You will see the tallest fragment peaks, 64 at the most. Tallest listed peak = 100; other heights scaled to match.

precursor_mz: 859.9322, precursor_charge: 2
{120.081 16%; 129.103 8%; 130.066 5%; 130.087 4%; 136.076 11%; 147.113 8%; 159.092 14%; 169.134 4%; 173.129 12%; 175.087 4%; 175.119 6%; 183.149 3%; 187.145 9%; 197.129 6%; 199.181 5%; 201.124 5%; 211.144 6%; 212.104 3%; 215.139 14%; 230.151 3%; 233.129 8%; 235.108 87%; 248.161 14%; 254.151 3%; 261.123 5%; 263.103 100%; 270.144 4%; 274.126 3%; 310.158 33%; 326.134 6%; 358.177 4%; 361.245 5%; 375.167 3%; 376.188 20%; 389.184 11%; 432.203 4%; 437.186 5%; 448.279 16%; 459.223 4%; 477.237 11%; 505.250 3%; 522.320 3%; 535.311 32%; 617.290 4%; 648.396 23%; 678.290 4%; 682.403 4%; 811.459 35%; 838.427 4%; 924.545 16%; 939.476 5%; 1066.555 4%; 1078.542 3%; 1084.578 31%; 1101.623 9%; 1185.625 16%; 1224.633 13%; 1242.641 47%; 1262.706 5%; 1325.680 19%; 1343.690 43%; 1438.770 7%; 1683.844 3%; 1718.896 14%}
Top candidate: DFLTGTC[+57.0215]LYLSSLTK
Estimated confidence: probable, 90%
Bonds covered: 13 of 14; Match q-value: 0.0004; Species: Sordaria macrospora; Observed mass: 1717.850 Da; Order not shown by the fragments: D1-F2
Fragment annotation:
{120.081 16% = Imm-F; 129.103 8% = y1-H2O; 130.066 5% = ?; 130.087 4% = y1-NH3; 136.076 11% = Imm-Y; 147.113 8% = y1; 159.092 14% = ?; 169.134 4% = ?; 173.129 12% = LS-CO internal; 175.087 4% = ?; 175.119 6% = ?; 183.149 3% = ?; 187.145 9% = LT-CO internal; 197.129 6% = LT-H2O internal; 199.181 5% = ?; 201.124 5% = LS internal; 211.144 6% = ?; 212.104 3% = ?; 215.139 14% = LT internal; 230.151 3% = y2-H2O; 233.129 8% = ?; 235.108 87% = a2; 248.161 14% = y2; 254.151 3% = ?; 261.123 5% = ?; 263.103 100% = b2; 270.144 4% = ?; 274.126 3% = ?; 310.158 33% = ?; 326.134 6% = ?; 358.177 4% = b3-H2O; 361.245 5% = y3; 375.167 3% = ?; 376.188 20% = b3; 389.184 11% = ?; 432.203 4% = ?; 437.186 5% = C[+57.0215]LY internal; 448.279 16% = y4; 459.223 4% = b4-H2O; 477.237 11% = b4; 505.250 3% = ?; 522.320 3% = ?; 535.311 32% = y5; 617.290 4% = b6-H2O; 648.396 23% = y6; 678.290 4% = ?; 682.403 4% = ?; 811.459 35% = y7; 838.427 4% = ?; 924.545 16% = y8; 939.476 5% = ?; 1066.555 4% = y9-H2O; 1078.542 3% = ?; 1084.578 31% = y9; 1101.623 9% = ?; 1185.625 16% = y10; 1224.633 13% = y11-H2O; 1242.641 47% = y11; 1262.706 5% = ?; 1325.680 19% = y12-H2O; 1343.690 43% = y12; 1438.770 7% = y13-H2O; 1683.844 3% = ?; 1718.896 14% = ?}

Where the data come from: Species: Sordaria macrospora. Mycelium ground in liquid nitrogen, lysed, SDS-denatured; biotinylated proteins enriched on Strep-Tactin Sepharose, short SDS-PAGE, in-gel trypsin digest, C18 StageTips; nanoLC C18 50 cm, Q Exactive HF, HCD, label-free quantification (MaxQuant). Recorded for this sample: material: mycelium; medium: Sordaria Westergaard's medium with 50 nM biotin and 40 mg/L arginine; time: 4 days growth; treatment: biotin boost 10 µM, 30 min; extract: biotin affinity purification (Strep-Tactin). Enzyme used for proteolysis: trypsin. Data were collected on Q Exactive HF. Multiply charged fragments may be listed at their singly charged m/z, since the data were charge-deconvoluted.